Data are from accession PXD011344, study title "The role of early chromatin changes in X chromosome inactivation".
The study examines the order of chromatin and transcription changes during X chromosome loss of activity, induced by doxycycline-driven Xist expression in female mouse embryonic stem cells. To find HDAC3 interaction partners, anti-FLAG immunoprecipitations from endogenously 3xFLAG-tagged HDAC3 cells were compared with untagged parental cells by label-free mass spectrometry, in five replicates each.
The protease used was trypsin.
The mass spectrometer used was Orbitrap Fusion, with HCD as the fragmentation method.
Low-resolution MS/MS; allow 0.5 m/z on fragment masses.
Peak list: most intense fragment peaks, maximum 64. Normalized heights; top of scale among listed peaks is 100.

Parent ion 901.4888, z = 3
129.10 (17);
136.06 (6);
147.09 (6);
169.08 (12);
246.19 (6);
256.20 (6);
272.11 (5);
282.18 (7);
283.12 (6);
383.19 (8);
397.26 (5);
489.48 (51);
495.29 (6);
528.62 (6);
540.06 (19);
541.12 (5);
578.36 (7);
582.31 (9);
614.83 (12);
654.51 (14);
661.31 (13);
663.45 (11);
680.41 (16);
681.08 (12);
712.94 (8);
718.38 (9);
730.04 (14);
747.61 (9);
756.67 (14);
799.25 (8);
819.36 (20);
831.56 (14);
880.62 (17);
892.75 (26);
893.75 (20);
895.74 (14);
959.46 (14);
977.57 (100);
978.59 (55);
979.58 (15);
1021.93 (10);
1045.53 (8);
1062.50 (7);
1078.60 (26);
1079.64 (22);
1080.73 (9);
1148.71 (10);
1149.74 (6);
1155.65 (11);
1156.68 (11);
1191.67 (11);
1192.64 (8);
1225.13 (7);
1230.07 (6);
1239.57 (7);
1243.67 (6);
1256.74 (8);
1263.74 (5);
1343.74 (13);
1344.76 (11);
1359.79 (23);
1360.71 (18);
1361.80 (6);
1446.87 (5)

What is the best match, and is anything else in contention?
- IKGSSSTPNSPVTSPALTPGQINAHLK, probability 0.99

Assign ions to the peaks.
147.09,y1
397.26,y3
582.31,y5
880.62,y8
977.57,y9
489.48,y9^2
1078.60,y10
540.06,y10^2
1191.67,y11
1359.79,y13
680.41,y13^2
1446.87,y14
1021.93,y20^2
661.31,b7
959.46,b10
1155.65,b12
578.36,b12^2
1256.74,b13
1343.74,b14
756.67,b16^2
129.10,y1-18
282.18,b3-17
1239.57,b13-17
663.45,b14-18^2
747.61,b16-18^2
895.74,parent-18^3
978.59,y9 iso1
1079.64,y10 iso1
1192.64,y11 iso1
1344.76,b14 iso1
1360.71,y13 iso1

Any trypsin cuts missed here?
1 in total, after K2.

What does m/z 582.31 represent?
m/z 582.31 is due to y5, that is, the last 5 residues (NAHLK), charge 1+.

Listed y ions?
y1, y3, y5, y8, y9, y10, y11, y13, y14 and y20.